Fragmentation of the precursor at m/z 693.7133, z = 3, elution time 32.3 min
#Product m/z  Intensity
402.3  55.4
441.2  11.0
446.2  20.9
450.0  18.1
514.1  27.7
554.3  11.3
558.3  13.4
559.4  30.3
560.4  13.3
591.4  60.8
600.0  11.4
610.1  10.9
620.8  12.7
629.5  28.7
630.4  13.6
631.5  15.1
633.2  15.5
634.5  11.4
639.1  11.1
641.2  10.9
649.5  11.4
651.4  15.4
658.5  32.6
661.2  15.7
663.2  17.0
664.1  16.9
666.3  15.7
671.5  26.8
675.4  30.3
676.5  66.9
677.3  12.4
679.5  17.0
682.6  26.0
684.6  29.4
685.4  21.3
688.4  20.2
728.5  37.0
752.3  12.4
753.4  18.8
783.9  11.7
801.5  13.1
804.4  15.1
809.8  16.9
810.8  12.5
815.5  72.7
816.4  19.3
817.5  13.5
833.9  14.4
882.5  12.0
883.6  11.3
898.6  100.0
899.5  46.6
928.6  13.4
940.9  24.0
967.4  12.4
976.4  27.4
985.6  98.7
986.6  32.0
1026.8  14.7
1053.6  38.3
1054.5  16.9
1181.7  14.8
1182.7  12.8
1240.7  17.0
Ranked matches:
1) KANFYEKGDKPLEIIGTR [firm, 99%]
Modifications: none
Monoisotopic mass: 2078.1160 Da
Backbone bonds with an ion: 10 of 17
Protein: Valine--tRNA ligase (valS, A0A9X5LTV8)
Protein positions: 385-402
Protein's organism: Cutibacterium granulosum
Neutral mass: 2078.118 Da
Matched peaks: 898.6 y(8), 591.4 b(10)²⁺, 899.5 y(8)+i, 1053.6 b(9), 728.5 y(13)²⁺, 559.4 y(5), 514.1 y(9)²⁺, 976.4 y(17)²⁺, 446.2 y(4), 688.4 y(6), 753.4 b(6), 450.0 y(8)²⁺, 1054.5 b(9)+i, 1181.7 b(10) or y(11)-NH3, 1026.8 y(9), 560.4 y(5)+i, 801.5 y(7), 600.0 y(11)²⁺

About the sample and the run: The sample comes from Cutibacterium granulosum DSM 20700. Protein digestion was performed with trypsin. Spectra were acquired by CID fragmentation; the instrument was Orbitrap Fusion Lumos. Fragment masses are of low resolution, good to about 0.5 m/z.